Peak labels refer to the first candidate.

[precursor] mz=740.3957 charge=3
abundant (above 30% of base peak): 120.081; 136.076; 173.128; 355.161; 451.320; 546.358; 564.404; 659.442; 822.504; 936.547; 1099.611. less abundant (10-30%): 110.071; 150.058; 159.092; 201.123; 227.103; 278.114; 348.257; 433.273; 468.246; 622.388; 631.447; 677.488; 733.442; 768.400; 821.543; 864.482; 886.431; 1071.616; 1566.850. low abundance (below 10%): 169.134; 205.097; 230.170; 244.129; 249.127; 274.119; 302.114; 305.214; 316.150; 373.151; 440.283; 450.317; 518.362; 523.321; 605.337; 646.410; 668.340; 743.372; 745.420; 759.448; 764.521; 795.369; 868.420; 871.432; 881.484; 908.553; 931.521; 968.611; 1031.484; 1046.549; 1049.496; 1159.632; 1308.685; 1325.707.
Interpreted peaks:
120.081	immonium F
136.076	immonium Y
159.092	immonium W
173.128	a2+
201.123	b2+
305.214	whole tag
316.150	b3+
373.151	int. DWA
451.320	y1+
564.404	y2+
668.340	b6-H2O+
677.488	y3+
764.521	y4+
821.543	y5+
868.420	b8-H2O+
886.431	b8+
968.611	y6+
1031.484	b9-H2O+
1049.496	b9+
Peptide candidates:
  TVDWALAEYMAFGSLLK[TMTpro]	high
Mods: a TMTpro tag on K17
Explained intensity: 37%
Observed mass: 2218.165 Da
Stretches of unproven order: T1-V2, W4-E8, M10-A11

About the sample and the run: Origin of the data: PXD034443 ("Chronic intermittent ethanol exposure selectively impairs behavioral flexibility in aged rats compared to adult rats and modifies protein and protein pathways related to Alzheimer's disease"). The sample was prepared from Rattus norvegicus. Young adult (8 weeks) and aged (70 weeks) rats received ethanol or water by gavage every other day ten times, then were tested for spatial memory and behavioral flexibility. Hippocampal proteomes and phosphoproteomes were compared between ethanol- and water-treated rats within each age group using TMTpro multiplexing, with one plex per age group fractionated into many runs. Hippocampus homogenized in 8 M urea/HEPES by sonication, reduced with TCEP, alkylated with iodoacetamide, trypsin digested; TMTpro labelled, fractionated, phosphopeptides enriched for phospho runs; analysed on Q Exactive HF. Sample details: material: hippocampus; time: young adult (8 weeks old at start); tmt mix: ethanol gavage and water gavage rats; fraction: 10. Digest: trypsin. Instrument | Q Exactive HF.